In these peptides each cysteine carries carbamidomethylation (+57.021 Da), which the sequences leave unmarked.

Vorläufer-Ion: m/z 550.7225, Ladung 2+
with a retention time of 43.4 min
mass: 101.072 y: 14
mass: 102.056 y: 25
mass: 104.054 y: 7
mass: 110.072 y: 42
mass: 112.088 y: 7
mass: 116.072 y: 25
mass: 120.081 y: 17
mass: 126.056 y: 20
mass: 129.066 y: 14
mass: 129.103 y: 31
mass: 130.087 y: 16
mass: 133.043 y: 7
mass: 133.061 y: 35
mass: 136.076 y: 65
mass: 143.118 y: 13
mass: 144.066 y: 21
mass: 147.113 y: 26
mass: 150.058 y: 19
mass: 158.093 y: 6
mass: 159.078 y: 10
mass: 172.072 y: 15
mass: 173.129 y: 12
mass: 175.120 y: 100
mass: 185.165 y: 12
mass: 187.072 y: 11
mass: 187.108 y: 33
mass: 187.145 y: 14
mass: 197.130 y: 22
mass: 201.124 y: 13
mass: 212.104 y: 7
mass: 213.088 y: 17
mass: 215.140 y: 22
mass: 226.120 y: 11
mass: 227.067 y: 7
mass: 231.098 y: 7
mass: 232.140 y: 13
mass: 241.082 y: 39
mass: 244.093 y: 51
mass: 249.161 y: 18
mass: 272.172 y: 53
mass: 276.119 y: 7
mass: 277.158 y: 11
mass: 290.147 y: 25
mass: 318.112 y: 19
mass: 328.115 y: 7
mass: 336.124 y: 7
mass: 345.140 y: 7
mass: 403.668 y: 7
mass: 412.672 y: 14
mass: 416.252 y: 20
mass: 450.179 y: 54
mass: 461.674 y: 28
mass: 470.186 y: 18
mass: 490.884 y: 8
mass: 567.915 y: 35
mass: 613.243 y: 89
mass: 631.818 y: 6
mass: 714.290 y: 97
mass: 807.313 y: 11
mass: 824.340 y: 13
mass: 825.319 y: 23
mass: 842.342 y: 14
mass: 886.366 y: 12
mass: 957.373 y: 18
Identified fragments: immonium Q 101.072; immonium R-17 112.088; a1 116.072; immonium C(cam) 133.043; immonium Y 136.076; b1 144.066; y1-17 158.093; y1 175.120; a2 231.098; b2-18 241.082; internal-DQ 244.093; y2 290.147; internal-DQT 345.140; y6-18^2 412.672; y3 450.179; b4-18 470.186; y4 613.243; y5 714.290; y6-18 824.340; y6-17 825.319; y6 842.342; y7 957.373
Putative IDs:
  [+42.0106]-TDQTYCDR - 99%
Error: +5.8 ppm; Matched intensity: 49%; Backbone bonds with an ion: 7 of 7; From protein: Caspase recruitment domain-containing protein 19 (CARD19, Q96LW7); Location: 2-9; Precursor neutral mass: 1099.430 Da; Order not shown by the fragments: none

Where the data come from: The sample originates from Homo sapiens. Experimental condition: material: colorectal tissue, microdissected cells (FFPE); clinical group: cancer. Digestion enzyme: trypsin. Fragmentation was done with HCD.